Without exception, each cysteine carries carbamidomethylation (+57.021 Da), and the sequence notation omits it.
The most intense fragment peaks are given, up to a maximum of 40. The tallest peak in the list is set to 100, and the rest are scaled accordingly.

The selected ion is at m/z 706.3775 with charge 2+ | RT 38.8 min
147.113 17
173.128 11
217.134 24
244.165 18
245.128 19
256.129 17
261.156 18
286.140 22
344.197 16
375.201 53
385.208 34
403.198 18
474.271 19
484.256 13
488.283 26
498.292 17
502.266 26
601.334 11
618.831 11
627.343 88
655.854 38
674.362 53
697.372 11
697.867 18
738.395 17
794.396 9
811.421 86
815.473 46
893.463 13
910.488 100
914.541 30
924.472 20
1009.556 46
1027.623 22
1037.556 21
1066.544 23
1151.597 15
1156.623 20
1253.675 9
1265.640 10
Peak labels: 147.113 is y1 +K; 261.156 is y2 +N; 375.201 is y3 +N; 488.283 is y4 +L; 674.362 is y5 +W; 811.421 is y6 +H; 910.488 is y7 +V; 1009.556 is y8 +V; 1156.623 is y9 +F; 1253.675 is y10 +P; 627.343 is y10(2+); 655.854 is y11(2+) +G; 256.129 is b3 +TGP; 403.198 is b4 +F; 502.266 is b5 +V; 601.334 is b6 +V; 738.395 is b7 +H; 924.472 is b8 +W; 1037.556 is b9 +L; 1151.597 is b10 +N; 1265.640 is b11 +N; 794.396 is y6-17; 893.463 is y7-17; 618.831 is y10-17(2+); 484.256 is b5-18; 474.271 is a5; 697.372 is prec-18(2+); 697.867 is prec-17(2+); 217.134 is int(PF-28); 245.128 is int(PF); 344.197 is int(PFV)
Peptide call: TGPFVVHWLNNK (99%)
Mods: none; Formula: C67H98N18O16; Protein match: DmX-like protein 1 (DMXL1, Q9Y485); Precursor neutral mass: 1410.740 Da; Order not shown by the fragments: none

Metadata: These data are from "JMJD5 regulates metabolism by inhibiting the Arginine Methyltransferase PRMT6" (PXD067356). Species in the dataset: Homo sapiens and Mus musculus. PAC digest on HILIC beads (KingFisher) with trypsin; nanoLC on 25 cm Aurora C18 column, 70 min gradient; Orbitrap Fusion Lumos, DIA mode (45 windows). Proteins were cut into peptides with trypsin. Fragmentation was carried out by HCD, with Orbitrap Fusion Lumos as the instrument.